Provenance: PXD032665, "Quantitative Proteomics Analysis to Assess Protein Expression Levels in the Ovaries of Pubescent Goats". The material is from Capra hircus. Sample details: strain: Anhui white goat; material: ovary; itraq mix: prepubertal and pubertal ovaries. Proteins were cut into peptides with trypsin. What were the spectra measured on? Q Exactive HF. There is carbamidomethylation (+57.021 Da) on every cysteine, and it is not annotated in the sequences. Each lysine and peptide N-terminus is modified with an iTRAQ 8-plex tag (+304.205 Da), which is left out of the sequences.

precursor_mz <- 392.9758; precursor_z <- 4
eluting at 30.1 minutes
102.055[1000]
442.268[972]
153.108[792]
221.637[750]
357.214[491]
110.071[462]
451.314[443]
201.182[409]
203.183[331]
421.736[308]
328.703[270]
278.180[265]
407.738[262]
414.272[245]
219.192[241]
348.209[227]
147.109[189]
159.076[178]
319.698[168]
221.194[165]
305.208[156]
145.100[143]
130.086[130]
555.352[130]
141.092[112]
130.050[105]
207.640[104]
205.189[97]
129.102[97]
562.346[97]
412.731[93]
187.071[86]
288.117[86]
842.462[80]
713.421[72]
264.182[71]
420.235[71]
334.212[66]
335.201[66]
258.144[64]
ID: HLTGEFEK
Confidence in the match: 0.99
Monoisotopic mass: 1567.8820 Da | Cleavages seen: 6 of 7 | Residues whose order the peaks leave open: F6-E7
Annotated peaks: 102.055 is immonium E | 442.268 is b1 | 221.637 is b1²⁺ | 357.214 is b4²⁺ | 110.071 is immonium H | 451.314 is y1 | 421.736 is b5²⁺ | 328.703 is b3²⁺ | 278.180 is b2²⁺ | 414.272 is a1 | 348.209 is b4-H2O²⁺ | 159.076 is internal TG | 319.698 is b3-H2O²⁺ | 305.208 is whole tag | 555.352 is b2 | 562.346 is y2-H2O | 412.731 is b5-H2O²⁺ | 187.071 is internal GE | 288.117 is internal TGE | 842.462 is b5 | 713.421 is b4